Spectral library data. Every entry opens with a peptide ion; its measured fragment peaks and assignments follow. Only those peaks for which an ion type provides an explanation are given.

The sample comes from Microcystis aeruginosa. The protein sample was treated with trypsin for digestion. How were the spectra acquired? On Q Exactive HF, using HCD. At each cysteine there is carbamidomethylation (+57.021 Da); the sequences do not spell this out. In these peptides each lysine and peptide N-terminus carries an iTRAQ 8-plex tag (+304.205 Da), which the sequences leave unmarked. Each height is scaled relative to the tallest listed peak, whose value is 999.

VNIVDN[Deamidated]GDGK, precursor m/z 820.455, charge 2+
305.2086 670 tag ion
376.2831 218 a1
404.2770 999 b1
451.3152 405 y1
508.3362 652 y2
518.3198 859 b2
603.4088 234 a3
631.4041 463 b3
680.3830 545 y4
730.4744 200 b4
795.4100 315 y5
845.4999 308 b5
910.4377 114 y6
960.5258 198 b6
1009.4986 122 y7
1132.5741 94 b8
1236.6383 84 y9
Estimated confidence: 99%

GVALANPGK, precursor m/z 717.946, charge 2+
305.2097 368 tag ion
362.2318 329 b1
433.3077 146 a2
451.3153 999 y1
461.2996 299 b2
532.3376 335 b3
605.3898 343 y3
645.4220 197 b4
790.4762 78 y5
830.5000 220 b6
Estimated confidence: 98%

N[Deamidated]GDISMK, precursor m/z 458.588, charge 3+
104.0531 507 M immonium
173.0557 20 internal GD
173.1283 18 internal IS-CO
183.1123 26 internal IS-H2O
191.0840 169 internal SM-CO
201.1233 100 internal IS
219.0792 17 internal SM
291.6831 17 y2++
305.2079 169 tag ion
420.2357 468 b1
451.3144 835 y1
477.2587 77 b2
574.2694 50 b3-H2O
582.3538 166 y2
592.2839 999 b3
669.3840 120 y3
705.3650 115 b4
774.3846 88 b5-H2O
792.3962 51 b5
Estimated confidence: 99%

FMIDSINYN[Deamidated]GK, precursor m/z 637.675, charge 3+
104.0531 128 M immonium
136.0757 999 Y immonium
173.1283 146 internal SI-CO
183.1126 24 internal SI-H2O
201.1234 48 internal SI
203.0660 85 internal DS
217.1368 48 internal MI-CO
228.1346 77 internal IN
229.1175 108 internal ID
245.1308 37 internal MI
250.1182 220 internal NY-CO
278.1136 69 internal NY
305.2099 225 tag ion
360.1570 53 internal MID
424.2834 153 a1
451.3185 211 y1
452.2786 897 b1
508.3375 761 y2
555.3230 179 a2
583.3192 841 b2
605.3535 67 y3-H2O
623.3633 400 y3
668.4056 64 a3
696.4034 202 b3
786.4237 110 y4
811.4282 478 b4
870.4635 65 a5
880.4514 387 b5-H2O
898.4600 300 b5
900.4690 153 y5
993.5295 24 b6-H2O
1125.5856 64 b7
Estimated confidence: 99%